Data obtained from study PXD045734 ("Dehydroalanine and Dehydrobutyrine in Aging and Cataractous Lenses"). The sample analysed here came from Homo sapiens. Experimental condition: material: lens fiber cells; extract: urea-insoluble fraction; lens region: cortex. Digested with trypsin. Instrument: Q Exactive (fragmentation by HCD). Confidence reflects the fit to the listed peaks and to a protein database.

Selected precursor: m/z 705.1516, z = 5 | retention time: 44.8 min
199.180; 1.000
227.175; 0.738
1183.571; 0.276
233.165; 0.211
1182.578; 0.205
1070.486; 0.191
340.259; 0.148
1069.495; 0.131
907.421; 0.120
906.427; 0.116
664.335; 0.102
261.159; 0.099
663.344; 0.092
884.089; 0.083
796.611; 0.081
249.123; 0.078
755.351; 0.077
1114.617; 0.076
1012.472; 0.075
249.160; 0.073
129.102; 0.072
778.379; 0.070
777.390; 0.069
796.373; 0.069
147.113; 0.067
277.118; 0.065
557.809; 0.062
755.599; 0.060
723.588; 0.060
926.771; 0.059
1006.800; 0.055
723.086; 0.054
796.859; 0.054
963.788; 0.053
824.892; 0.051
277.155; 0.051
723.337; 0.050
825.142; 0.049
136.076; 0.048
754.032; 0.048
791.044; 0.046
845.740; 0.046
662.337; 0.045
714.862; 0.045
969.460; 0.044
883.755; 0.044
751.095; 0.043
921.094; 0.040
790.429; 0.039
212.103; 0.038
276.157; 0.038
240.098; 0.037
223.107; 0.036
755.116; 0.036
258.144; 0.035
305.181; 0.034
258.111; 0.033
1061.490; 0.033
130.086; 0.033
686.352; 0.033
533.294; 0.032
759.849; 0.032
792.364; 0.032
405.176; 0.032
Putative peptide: IIIFEQENFQGHSH[+57.0215]ELNGPC[+57.0215]PNLKETGVEK, probability 25%; else IIIFEQENFQGH[+57.0215]SHELNGPC[+57.0215]PNLKETGVEK, probability 25%; else IIIFE[+57.0215]QENFQGHSHELNGPC[+57.0215]PNLKETGVEK, probability 5%; else IIIFEQENFQGHSHE[+57.0215]LNGPC[+57.0215]PNLKETGVEK, probability 5%
Annotation, assuming the first: [(129.102, "y1-18"), (130.086, "y1-17"), (147.113, "y1"), (199.180, "a2"), (212.103, "internal-PN"), (227.175, "b2"), (233.165, "internal-IF-28"), (240.098, "internal-EQ-18"), (249.123, "internal-FE-28"), (258.111, "internal-EQ"), (258.144, "y2-18"), (261.159, "internal-IF"), (276.157, "y2"), (277.118, "internal-FE"), (340.259, "b3"), (405.176, "internal-FEQ"), (533.294, "y5"), (557.809, "y10^2"), (662.337, "y6"), (686.352, "y12^2"), (714.862, "y13^2"), (754.032, "y20^3"), (790.429, "y7"), (845.740, "y22^3"), (883.755, "y23^3"), (884.089, "y23^3 isotope"), (926.771, "y24^3"), (969.460, "y25^3"), (1012.472, "y26^3"), (1061.490, "y27^3"), (1114.617, "y10")]